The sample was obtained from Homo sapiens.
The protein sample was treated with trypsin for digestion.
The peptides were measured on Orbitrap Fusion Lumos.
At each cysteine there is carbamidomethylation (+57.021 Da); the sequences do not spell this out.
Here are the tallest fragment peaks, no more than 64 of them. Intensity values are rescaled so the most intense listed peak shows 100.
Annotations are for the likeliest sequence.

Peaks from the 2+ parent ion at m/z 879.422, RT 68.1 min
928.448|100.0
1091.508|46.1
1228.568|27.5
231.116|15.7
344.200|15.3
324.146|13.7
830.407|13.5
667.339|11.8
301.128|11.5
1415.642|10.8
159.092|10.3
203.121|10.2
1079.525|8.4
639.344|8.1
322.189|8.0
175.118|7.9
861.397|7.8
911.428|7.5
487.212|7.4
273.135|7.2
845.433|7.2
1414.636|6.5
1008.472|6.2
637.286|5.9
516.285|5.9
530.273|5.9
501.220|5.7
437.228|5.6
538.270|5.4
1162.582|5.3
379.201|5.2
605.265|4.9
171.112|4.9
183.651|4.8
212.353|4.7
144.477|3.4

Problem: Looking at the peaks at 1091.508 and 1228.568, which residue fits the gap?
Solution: Difference 137.060, in line with histidine (H) (residue mass 137.059).

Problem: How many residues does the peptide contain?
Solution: A total of 15 residues.

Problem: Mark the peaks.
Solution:
928.448,y9
1091.508,y10
1228.568,y11
231.116,b2
344.200,b3
324.146,internal WH
830.407,b6
667.339,b5
301.128,internal HY
1415.642,y12 13C
159.092,W immonium
203.121,a2
639.344,a5
175.118,y1
911.428,y9-NH3
487.212,internal WHY
273.135,internal HY-CO
1414.636,y12
516.285,y5
530.273,b4
437.228,internal IWH

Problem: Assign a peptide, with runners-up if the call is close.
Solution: {"MVIWHYPGEEVNAGR": 0.99}

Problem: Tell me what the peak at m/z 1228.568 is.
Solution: The peak at m/z 1228.568 comes from y11, that is, the last 11 residues (HYPGEEVNAGR), charge 1+.

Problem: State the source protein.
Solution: Choline/ethanolamine transporter FLVCR2 (FLVCR2, Q9UPI3), residues 334 to 348.

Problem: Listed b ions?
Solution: b2, b3, b4, b5 and b6.